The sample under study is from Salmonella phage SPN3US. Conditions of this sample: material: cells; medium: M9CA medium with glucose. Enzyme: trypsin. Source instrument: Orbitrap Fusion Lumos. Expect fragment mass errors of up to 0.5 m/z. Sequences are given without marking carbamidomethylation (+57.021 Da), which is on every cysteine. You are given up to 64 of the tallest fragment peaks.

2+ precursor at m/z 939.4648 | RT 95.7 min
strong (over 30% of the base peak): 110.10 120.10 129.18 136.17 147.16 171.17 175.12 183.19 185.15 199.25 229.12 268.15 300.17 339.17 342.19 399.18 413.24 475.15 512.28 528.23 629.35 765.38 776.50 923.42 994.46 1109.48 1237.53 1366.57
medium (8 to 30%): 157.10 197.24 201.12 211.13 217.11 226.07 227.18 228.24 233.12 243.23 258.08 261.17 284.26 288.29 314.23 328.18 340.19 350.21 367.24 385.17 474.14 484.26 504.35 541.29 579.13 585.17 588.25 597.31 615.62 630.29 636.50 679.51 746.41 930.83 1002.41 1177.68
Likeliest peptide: IDIAVEGADAFFPEIDR
P(correct): 99%
Modified residues: none | Monoisotopic mass: 1876.9207 Da | Precursor error: -3.0 ppm | Explained intensity: 41% | Source protein: dihydrofolate reductase (SPN3US_0058, G5DEF1) | Location: 126-142 | Protein's organism: Salmonella phage | Precursor neutral mass: 1876.915 Da
Identified fragments: 120.10: F immonium, 157.10: y1-H2O, 175.12: y1, 201.12: a2, 211.13: b2-H2O, 229.12: b2, 314.23: a3, 342.19: b3, 385.17: y3-H2O or a4, 413.24: b4, 484.26: a5, 512.28: b5, 629.35: y5, 630.29: y5 isotope, 776.50: y6, 923.42: y7, 994.46: y8, 1109.48: y9, 1237.53: y11, 1366.57: y12